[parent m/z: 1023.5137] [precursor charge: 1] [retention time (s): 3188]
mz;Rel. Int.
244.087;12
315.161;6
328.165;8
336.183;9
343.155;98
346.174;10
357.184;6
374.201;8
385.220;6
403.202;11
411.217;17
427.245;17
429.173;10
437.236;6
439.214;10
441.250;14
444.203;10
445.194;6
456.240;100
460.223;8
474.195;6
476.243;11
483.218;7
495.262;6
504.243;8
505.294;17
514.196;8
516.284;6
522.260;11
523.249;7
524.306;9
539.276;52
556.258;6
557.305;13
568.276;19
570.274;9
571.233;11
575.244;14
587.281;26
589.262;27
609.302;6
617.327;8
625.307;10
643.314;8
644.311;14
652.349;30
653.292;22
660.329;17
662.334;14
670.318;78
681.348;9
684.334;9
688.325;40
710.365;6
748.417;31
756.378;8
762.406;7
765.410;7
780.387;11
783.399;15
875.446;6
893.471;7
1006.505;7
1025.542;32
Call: NEVIMTIGF
How sure: 99%
Modified residues: none; Molecular formula: C46H74N10O14S; Monoisotopic mass: 1022.5107 Da; Source protein: Translation initiation factor eIF2B subunit beta (EIF2B2, P49770); Protein positions: 162-170; Species: Homo sapiens; Precursor neutral mass: 1022.506 Da; Residues the ladder does not order: N1-E2, I7-F9
Fragment ions: b4 456.240, b3 343.155, b6-H2O 670.318, b6 688.325, b5 587.281, y5 568.276, a6 660.329, b7-H2O 783.399, b2 244.087, int MTIG 403.202, int IMT 346.174, b4-NH3 439.214, y3 336.183, y6 681.348, int IMT-H2O 328.165, prec-NH3 1006.505, y7-H2O 762.406, a3 315.161, y4 437.236

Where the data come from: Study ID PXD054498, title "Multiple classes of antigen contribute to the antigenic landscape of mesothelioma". The biological source of the sample is Homo sapiens. Recorded for this sample: material: pleural effusion cells; clinical group: epithelioid malignant pleural mesothelioma; extract: HLA class I peptides (W6/32 immunoprecipitation). Protease digestion: not performed. Spectrometer: Bruker Daltonics timsTOF series.